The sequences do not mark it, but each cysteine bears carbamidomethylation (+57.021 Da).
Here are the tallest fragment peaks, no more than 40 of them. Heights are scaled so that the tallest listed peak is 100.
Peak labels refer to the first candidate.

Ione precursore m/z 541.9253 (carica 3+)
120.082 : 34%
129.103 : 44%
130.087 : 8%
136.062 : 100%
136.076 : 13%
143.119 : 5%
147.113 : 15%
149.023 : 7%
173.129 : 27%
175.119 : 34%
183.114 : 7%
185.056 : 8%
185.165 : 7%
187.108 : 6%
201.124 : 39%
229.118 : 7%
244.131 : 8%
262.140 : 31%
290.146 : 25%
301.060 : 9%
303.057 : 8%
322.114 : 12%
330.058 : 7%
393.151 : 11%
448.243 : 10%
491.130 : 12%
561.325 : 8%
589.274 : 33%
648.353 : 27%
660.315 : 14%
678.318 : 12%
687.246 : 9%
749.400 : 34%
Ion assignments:
| m/z | ion |
|---|---|
| 147.113 | y1 +K |
| 262.140 | y2 +D |
| 448.243 | y4 +SV |
| 561.325 | y5 +L |
| 648.353 | y6 +S |
| 749.400 | y7 +T |
| 491.130 | b4 |
| 129.103 | y1-H2O |
| 130.087 | y1-NH3 |
| 244.131 | y2-H2O |
| 322.114 | b3-H3PO4 |
| 393.151 | b4-H3PO4 |
| 687.246 | b6-H2O |
| 678.318 | b7-H3PO4 |
Putative peptide: S[+79.9663]HDALTAVTSLSVDK [confident, 99%]
Elemental formula: C65H111N18O28P; Calculated mass: 1622.7553 Da; Precursor error: -0.7 ppm; Share of listed intensity explained: 38%; Cleavages seen: 7 of 14; Organism: Klebsiella pneumoniae; Neutral mass: 1622.754 Da; Residues whose order the peaks leave open: S1-A4, L5-V8, S12-V13

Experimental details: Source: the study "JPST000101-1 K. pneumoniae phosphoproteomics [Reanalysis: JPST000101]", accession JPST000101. Source species: Klebsiella pneumoniae. Sample conditions: extract: phosphopeptide enrichment. Digestion was done with trypsin. Tandem mass spectra were obtained on TripleTOF 5600.